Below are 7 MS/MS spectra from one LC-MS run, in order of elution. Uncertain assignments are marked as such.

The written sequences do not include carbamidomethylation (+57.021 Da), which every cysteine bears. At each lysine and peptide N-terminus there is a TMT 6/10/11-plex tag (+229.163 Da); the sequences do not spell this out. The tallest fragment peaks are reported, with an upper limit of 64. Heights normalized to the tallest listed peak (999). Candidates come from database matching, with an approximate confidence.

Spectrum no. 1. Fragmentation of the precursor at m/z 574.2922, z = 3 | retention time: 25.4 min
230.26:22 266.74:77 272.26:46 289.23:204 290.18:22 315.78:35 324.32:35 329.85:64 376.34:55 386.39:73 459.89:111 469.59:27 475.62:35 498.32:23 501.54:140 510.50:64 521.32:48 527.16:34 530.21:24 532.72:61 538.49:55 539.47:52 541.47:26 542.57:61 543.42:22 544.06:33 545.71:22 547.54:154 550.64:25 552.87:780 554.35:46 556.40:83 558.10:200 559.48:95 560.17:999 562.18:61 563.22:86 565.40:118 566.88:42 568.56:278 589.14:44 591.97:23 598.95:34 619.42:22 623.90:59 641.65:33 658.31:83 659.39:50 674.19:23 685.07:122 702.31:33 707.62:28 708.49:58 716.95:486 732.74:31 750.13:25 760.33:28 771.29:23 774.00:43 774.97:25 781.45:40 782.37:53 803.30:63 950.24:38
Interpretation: YQHLM(ox)TINAN(deam)NR
Estimated probability: 98%
Molecular formula: C70[13C]4H118N21[15N]O23S; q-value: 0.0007; Protein: SWI/SNF-related matrix-associated actin-dependent regulator of chromatin subfamily A containing DEAD/H box 1 (SMARCAD1, Q9H4L7); Position in protein: 641-652
Explained peaks:
mz,ion
289.23,y2
459.89,b5 2+
521.32,b2
568.56,precursor-H2O 3+
589.14,y5
658.31,b3
702.31,y6
716.95,b10 2+
771.29,b4
803.30,y7

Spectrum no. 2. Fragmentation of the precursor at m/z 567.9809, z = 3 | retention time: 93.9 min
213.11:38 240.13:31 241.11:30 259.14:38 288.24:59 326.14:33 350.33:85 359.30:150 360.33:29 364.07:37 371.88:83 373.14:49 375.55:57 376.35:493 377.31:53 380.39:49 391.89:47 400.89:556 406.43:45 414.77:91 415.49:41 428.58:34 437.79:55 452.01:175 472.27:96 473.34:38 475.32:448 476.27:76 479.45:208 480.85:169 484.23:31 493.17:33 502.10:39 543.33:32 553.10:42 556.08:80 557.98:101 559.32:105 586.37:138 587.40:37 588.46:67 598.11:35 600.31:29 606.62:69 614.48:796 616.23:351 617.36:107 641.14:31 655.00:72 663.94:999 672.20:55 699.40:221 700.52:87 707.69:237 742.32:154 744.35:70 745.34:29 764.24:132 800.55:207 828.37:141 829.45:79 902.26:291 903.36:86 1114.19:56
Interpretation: ENLLEEQ(deam)GSIALR
Estimated probability: 40%
Next best: ENLLEEQGSIALR via the M+1 peak (prob. 5%)
Explained peaks for the first candidate:
mz,ion
288.24,y2
350.33,b4 2+
359.30,y3 or b1
373.14,y7 2+
414.77,b5 2+
437.79,y8 2+
472.27,y4
479.45,b6 2+
559.32,y5
586.37,b3
587.40,b3 M+1
616.23,y6 or b9 2+
699.40,b4
700.52,b4 M+1
707.69,b11 2+
764.24,b12 2+
828.37,b5
829.45,b5 M+1

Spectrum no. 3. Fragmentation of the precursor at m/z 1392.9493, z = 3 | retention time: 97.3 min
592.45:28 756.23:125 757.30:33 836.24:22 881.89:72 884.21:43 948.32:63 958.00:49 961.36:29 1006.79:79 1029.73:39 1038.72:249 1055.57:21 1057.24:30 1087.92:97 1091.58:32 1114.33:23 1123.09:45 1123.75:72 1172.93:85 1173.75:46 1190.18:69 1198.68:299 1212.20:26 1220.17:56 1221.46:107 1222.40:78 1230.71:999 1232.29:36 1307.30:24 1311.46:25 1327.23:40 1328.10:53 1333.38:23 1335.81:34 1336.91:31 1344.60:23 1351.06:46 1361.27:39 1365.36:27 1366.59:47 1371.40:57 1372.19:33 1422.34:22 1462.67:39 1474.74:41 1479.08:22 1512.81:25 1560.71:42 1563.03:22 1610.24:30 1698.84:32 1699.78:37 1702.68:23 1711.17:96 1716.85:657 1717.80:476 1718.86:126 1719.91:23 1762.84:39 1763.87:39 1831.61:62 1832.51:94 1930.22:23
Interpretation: SM(ox)QPGSDQNHFCQPTDVAVDPGTGAIYVSDGYCNSR via the M+1 peak
Estimated probability: 55%
Next best: SMQP(ox)GSDQNHFCQPTDVAVDPGTGAIYVSDGYCNSR via the M+1 peak (prob. 40%)
The site of the modification is ambiguous.
Protein: Peptidyl-glycine alpha-amidating monooxygenase (PAM, P19021); Position in protein: 620-655
Explained peaks for the first candidate:
mz,ion
756.23,y6
757.30,y6 M+1
881.89,b13 2+
948.32,b7
1038.72,b16 2+
1057.24,y9
1087.92,b17 2+
1172.93,b19 2+
1198.68,y23-H2O 2+
1221.46,b20-H2O 2+
1230.71,b20 2+
1333.38,y11
1711.17,b30 2+
1716.85,y16
1717.80,y16 M+1
1831.61,y17
1930.22,y35 2+

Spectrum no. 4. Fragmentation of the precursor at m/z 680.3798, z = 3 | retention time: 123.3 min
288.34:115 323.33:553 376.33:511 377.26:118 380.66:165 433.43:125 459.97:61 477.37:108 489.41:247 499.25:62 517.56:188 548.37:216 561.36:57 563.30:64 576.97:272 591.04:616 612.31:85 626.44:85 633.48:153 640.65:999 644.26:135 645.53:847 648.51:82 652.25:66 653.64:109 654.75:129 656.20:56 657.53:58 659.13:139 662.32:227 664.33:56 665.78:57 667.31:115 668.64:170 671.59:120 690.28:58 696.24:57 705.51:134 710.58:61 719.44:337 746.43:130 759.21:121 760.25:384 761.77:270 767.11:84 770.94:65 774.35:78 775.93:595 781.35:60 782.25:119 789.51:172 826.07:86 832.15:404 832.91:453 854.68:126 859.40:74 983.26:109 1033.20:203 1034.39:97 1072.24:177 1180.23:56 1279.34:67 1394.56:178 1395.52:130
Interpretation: MLTQGVFDN(deam)LSNLK
Estimated probability: 80%
Next best: MLTQGVFDNLSN(deam)LK (prob. 15%)
The site of the modification is ambiguous.
Protein: Leucine-rich repeat transmembrane protein FLRT2 (FLRT2, O43155); Position in protein: 290-303
Explained peaks for the first candidate:
mz,ion
288.34,b3 2+
376.33,y1
377.26,y1 M+1
459.97,y6 2+
489.41,y2
517.56,y7 2+
561.36,b8 2+
591.04,y8 2+
640.65,y9 2+
668.64,y10 2+
690.28,y4
760.25,b5
767.11,b12-H2O 2+
774.35,y12-H2O 2+
775.93,b12 2+
832.91,b13 2+
859.40,b6

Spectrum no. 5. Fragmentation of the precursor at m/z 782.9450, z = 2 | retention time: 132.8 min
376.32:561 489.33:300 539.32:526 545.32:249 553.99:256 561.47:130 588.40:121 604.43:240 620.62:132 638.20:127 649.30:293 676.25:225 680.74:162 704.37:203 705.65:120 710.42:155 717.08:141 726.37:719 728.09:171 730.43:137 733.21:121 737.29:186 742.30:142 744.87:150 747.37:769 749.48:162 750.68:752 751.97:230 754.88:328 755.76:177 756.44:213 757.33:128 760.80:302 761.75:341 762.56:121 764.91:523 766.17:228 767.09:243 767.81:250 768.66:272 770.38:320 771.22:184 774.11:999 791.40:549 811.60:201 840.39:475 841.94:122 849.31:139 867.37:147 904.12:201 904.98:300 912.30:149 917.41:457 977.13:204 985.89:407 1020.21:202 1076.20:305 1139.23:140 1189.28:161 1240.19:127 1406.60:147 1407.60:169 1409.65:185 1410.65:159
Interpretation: SVEMDWVLK
Estimated probability: 99%
Molecular formula: C66[13C]8H119N13[15N]2O19S; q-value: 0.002; Protein: Heterogeneous nuclear ribonucleoprotein H2 (HNRNPH2, P55795); Position in protein: 90-98
Explained peaks:
mz,ion
376.32,y1
489.33,y2
545.32,b3
588.40,y3
676.25,b4
774.11,precursor-H2O 2+
791.40,b5

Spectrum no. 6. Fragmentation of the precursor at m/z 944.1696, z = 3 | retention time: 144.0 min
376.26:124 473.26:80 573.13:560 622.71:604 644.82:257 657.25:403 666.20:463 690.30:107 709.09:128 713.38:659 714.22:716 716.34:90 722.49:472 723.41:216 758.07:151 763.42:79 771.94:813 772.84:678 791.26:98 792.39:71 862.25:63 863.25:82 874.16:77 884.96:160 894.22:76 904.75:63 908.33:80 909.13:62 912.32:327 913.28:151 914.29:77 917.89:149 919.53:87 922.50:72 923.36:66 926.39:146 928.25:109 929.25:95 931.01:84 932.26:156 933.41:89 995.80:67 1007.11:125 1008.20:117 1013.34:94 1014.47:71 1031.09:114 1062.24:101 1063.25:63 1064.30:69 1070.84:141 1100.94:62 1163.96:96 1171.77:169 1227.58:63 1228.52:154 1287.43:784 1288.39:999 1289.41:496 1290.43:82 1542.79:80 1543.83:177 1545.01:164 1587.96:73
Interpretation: ENFCNIHVSLVPQ(deam)LSATGEQK
Estimated probability: 55%
Next best: ENFCN(deam)IHVSLVPQLSATGEQK (prob. 10%); ENFCNIHVSLVPQLSATGEQK via the M+1 peak (prob. 10%)
Explained peaks for the first candidate:
mz,ion
376.26,y1
473.26,b2
573.13,b7 2+
622.71,b8 2+
644.82,y10 2+
666.20,b9 2+
690.30,y4
713.38,b10-H2O 2+
722.49,b10 2+
771.94,b11 2+
791.26,y5
862.25,y6
884.96,b13 2+
894.22,b5
912.32,y15 2+
1062.24,b17-H2O 2+
1163.96,b19 2+
1542.79,b11
1587.96,y13

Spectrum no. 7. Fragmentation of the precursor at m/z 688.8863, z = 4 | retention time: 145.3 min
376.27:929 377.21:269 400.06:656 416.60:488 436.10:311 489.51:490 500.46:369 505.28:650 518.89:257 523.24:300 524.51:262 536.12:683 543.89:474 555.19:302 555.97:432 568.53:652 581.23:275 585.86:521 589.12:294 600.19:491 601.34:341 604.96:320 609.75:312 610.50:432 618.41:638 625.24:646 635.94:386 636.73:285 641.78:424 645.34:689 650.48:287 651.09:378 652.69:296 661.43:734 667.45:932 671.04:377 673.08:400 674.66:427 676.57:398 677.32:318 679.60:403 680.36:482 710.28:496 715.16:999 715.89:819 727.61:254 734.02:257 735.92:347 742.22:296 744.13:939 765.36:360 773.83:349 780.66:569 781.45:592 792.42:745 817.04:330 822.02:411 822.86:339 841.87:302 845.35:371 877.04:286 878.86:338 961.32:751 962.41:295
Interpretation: TANVIAAEAVTCLVIDRDSFK via the M+1 peak
Estimated probability: 90%
Molecular formula: C115[13C]8H205N29[15N]2O37S; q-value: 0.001; Protein: cGMP-dependent protein kinase 1 (PRKG1, Q13976); Position in protein: 302-322
Explained peaks:
mz,ion
376.27,y1
377.21,y1 M+1
523.24,y2
610.50,y3
635.94,b11 2+
715.89,b12 2+
822.02,b14 2+
877.04,y13 2+

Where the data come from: Organism of origin: Homo sapiens. Sample details: run type: fraction series; material: hiPSC-derived pancreatic endocrine cells and adult pancreatic islets (mixed in TMT pool); extract: basic pH reversed-phase peptide fraction. Proteins were digested with trypsin. MS instrument: Orbitrap Fusion | fragmentation: CID. Fragment m/z values are accurate only to about 0.5.